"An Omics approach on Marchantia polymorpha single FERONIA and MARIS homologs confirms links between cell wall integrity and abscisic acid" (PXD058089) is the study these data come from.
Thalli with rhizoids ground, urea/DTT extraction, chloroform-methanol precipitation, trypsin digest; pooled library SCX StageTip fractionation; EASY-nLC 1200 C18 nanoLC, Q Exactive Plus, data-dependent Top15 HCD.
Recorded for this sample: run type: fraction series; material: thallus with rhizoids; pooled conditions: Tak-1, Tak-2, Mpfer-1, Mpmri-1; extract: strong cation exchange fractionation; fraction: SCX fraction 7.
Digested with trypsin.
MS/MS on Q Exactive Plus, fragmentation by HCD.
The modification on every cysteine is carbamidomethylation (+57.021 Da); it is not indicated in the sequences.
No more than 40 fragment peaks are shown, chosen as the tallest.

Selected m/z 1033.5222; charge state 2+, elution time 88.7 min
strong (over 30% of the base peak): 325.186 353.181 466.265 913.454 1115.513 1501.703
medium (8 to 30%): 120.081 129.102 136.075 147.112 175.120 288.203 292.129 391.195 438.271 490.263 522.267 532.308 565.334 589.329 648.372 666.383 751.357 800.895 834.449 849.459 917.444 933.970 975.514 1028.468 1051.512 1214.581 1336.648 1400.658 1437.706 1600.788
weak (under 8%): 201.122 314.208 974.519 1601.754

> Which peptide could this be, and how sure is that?
[Gln->pyro-Glu]-QAGIIVTWVSDPM[Oxidation]HGNTIK, 99%

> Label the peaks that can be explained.
129.10 = y1-H2O, 147.11 = y1, 201.12 = int(VT), 314.21 = int(IVT), 325.19 = a4, 353.18 = b4, 438.27 = a5, 466.27 = b5, 532.31 = y5, 565.33 = b6, 648.37 = b7-H2O, 666.38 = b7, 751.36 = y13²⁺, 800.90 = y14²⁺, 834.45 = b8-H2O, 849.46 = y8-CH4SO, 913.45 = y8, 933.97 = y17-NH3²⁺, 1051.51 = y10-CH4SO, 1115.51 = y10, 1214.58 = y11, 1400.66 = y12, 1437.71 = y13-CH4SO, 1501.70 = y13, 1600.79 = y14

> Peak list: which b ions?
b4, b5, b6 and b7.

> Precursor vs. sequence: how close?
The expected m/z is 1033.5224, making the error -0.2 ppm.

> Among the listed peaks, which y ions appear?
y1, y5, y8, y10, y11, y12, y13 and y14.

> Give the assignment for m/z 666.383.
The peak at m/z 666.383 is assigned to b7, which represents the first 7 residues (QAGIIVT), charge 1+.